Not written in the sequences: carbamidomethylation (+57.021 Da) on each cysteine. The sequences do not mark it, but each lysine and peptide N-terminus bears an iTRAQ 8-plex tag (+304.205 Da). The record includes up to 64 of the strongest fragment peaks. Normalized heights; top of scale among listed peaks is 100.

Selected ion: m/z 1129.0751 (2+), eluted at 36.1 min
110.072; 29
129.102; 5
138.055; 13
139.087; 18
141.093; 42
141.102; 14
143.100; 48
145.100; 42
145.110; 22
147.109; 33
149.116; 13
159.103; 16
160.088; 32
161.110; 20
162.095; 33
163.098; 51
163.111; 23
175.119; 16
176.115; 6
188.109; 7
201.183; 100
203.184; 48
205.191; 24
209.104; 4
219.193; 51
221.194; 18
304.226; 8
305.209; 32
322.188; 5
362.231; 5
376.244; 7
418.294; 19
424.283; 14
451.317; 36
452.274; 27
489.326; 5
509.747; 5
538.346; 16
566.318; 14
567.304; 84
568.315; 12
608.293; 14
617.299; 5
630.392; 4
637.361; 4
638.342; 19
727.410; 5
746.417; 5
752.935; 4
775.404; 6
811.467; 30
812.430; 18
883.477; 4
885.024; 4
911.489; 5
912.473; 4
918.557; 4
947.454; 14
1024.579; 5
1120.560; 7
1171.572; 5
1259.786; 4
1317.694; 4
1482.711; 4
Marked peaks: 110.072: imm. H | 424.283: a1 | 451.317: y1 | 452.274: b1 | 509.747: b7^2 | 538.346: y2 | 567.304: b2 | 608.293: b9-H2O^2 | 617.299: b9^2 | 638.342: b3 | 775.404: b4 | 812.430: y4 | 911.489: y5 | 947.454: b6 | 1024.579: y6 | 1120.560: prec-NH3^2
First choice: FN[+0.9840]AHGDANTIVCNSK - near certain, 98%
Formula: C82[13C]14H153N27[15N]2O31S
Calculated monoisotopic mass: 2256.1418 Da
Error: -2.7 ppm
Share of listed intensity explained: 25%
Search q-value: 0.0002
Source protein: Galectin-1 (LGALS1, P09382)
Location: 50-64
Species: Homo sapiens
Residues the ladder does not order: G5-D6, N8-T9, C12-N13

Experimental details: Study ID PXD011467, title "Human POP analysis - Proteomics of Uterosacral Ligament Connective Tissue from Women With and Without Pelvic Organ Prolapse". The specimen is from Homo sapiens. The sample: material: uterosacral ligament connective tissue. Digested with trypsin. Instrument for these spectra: Q Exactive.